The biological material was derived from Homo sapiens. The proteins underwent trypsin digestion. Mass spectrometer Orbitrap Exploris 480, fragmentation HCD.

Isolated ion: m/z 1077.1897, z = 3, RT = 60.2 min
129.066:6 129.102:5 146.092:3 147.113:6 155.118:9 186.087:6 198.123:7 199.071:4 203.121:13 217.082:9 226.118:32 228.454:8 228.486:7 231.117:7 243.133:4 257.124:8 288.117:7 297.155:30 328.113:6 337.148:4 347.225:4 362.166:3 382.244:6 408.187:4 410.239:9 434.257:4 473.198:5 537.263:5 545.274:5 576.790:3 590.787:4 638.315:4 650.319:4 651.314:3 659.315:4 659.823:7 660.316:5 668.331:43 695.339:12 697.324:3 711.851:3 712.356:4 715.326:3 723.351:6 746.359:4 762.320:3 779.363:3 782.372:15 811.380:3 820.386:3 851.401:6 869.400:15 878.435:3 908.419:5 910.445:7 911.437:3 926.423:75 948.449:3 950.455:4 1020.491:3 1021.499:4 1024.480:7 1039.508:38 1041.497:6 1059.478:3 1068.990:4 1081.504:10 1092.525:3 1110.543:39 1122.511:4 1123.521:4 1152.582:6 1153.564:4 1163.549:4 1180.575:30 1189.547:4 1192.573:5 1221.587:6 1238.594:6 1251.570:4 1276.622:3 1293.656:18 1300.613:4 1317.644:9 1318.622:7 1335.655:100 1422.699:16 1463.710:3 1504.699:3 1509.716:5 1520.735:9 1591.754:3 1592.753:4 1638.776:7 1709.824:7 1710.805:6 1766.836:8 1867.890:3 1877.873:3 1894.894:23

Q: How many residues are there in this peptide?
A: Length: 32 residues.

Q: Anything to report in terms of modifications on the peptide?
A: The answer is no.

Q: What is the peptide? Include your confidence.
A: VMSNLVEHNGVLESEAGQPQALGSSGTCSSLK [99%]

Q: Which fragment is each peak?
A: 129.066 is internal-AG, 129.102 is y1-18, 147.113 is y1, 186.087 is internal-GQ, 198.123 is internal-QP-28, 199.071 is internal-ES-18, 203.121 is a2, 217.082 is internal-ES, 226.118 is internal-QP, 231.117 is b2, 243.133 is internal-LE, 257.124 is internal-AGQ, 288.117 is internal-SEA, 297.155 is internal-PQA, 347.225 is y3, 410.239 is internal-PQAL, 434.257 is y4, 537.263 is y5, 545.274 is b5, 590.787 is b11^2, 638.315 is y6, 659.823 is y14-17^2, 668.331 is y14^2, 695.339 is y7, 711.851 is b13^2, 712.356 is b13^2 13C, 723.351 is y15-18^2, 746.359 is b14-18^2, 782.372 is y8, 811.380 is b15-17^2, 851.401 is y9-18, 869.400 is y9, 908.419 is y10-18, 910.445 is b8, 926.423 is y10, 1021.499 is y11-18, 1024.480 is b9, 1039.508 is y11, 1081.504 is b10, 1092.525 is y12-18, 1110.543 is y12, 1152.582 is a11, 1163.549 is b11-17, 1180.575 is b11, 1221.587 is y13-17, 1238.594 is y13, 1276.622 is b12-17, 1293.656 is b12, 1317.644 is y14-18, 1318.622 is y14-17, 1335.655 is y14, 1422.699 is b13, 1463.710 is y15, 1509.716 is b14, 1520.735 is y16, 1591.754 is y17, 1592.753 is y17 13C, 1638.776 is b15, 1709.824 is b16, 1766.836 is b17, 1877.873 is b18-17, 1894.894 is b18

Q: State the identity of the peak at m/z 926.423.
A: The peak at m/z 926.423 belongs to y10, i.e. the last 10 residues (GSSGTCSSLK), charge 1+.

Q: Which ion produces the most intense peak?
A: Ion y14 is the peak at m/z 1335.655: the last 14 residues (PQALGSSGTCSSLK), charge 1+.

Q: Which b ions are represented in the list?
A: b2, b5, b8, b9, b10, b11, b12, b13, b14, b15, b16, b17 and b18.